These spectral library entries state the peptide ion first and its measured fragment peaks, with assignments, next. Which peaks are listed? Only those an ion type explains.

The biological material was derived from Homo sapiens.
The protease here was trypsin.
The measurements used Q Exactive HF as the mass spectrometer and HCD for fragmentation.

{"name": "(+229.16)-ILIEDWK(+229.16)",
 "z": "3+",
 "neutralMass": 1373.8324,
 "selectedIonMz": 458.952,
 "mz": [159.09,230.17,273.17,315.26,343.25,359.25,376.28,428.34,456.34,541.43,562.36,569.42,659.37,670.47,677.38,698.47,788.41,806.42,813.49],
 "intensity": [659,653,126,287,805,31,848,118,999,60,286,256,25,15,118,85,46,21,120],
 "ion": ["immonium W","tag ion","y2-NH3++","a1","b1","y1-NH3","y1","a2","b2","a3","y2","b3","y3-H2O","a4","y3","b4","y4-H2O","y4","b5"]}
Confidence: almost certain

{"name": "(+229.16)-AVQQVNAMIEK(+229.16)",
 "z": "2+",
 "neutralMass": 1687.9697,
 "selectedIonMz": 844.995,
 "mz": [214.12,228.13,230.17,257.12,273.21,285.16,301.21,317.13,356.19,372.28,376.28,400.28,487.31,500.34,505.32,528.33,618.40,628.40,656.39,727.47,749.44,755.46,820.48,869.50,912.55,934.52,940.54,1033.59,1071.58],
 "intensity": [34,43,999,34,252,34,540,33,50,130,353,320,38,63,199,276,119,94,295,36,89,106,86,138,33,118,130,55,62],
 "ion": ["internal VN","internal VQ","tag ion","internal QQ","a1","internal VNA","b1","internal NAM","internal VQQ","a2","y1","b2","y2-H2O","a3","y2","b3","y3","a4","b4","a5","y4","b5","y5","b6","a7","y6","b7","y7","b8"]}
Confidence: almost certain

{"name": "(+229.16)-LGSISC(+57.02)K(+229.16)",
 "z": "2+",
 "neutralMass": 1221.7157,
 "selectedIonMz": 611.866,
 "mz": [230.17,315.26,343.25,376.28,400.28,459.31,469.30,487.31,536.31,572.40,582.38,600.39,605.33,623.34,659.43,687.42,736.42,819.46,823.46,847.45,880.48],
 "intensity": [999,95,83,119,63,42,19,167,62,69,19,63,20,135,20,34,24,30,32,19,143],
 "ion": ["tag ion","a1","b1","y1","b2","a3","b3-H2O","b3","y2","a4","b4-H2O","b4","y3-H2O","y3","a5","b5","y4","a6","y5","b6","y6"]}
Confidence: almost certain

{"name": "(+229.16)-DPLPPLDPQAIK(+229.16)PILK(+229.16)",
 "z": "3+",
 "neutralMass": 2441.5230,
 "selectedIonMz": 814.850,
 "mz": [183.15,185.09,211.14,213.09,226.12,230.17,297.16,308.20,326.17,345.20,376.28,410.24,423.22,442.25,489.36,527.34,528.88,555.33,585.42,602.44,620.94,648.34,652.39,681.49,699.50,733.50,767.50,834.53,862.52,896.08,944.61,977.55,1056.76,1240.88,1465.99],
 "intensity": [127,35,91,31,136,999,141,59,158,896,339,44,634,270,199,434,76,602,31,37,73,34,52,47,694,399,268,32,48,31,78,283,125,41,68],
 "ion": ["internal PL-CO","internal DP-CO","internal PL","internal DP","internal PQ","tag ion","internal PQA","internal PLP","internal PLD","b1","y1","internal PQAI","internal PPLD","b2","y2","a3","y5++","b3","y6++","y3","y7++","internal PPLDPQ","b4","y4-H2O","y4","y9++","internal PQAIK(+229.16)","a6","b6","y12++","y13++","b7","y5","y7","y9"]}
Confidence: almost certain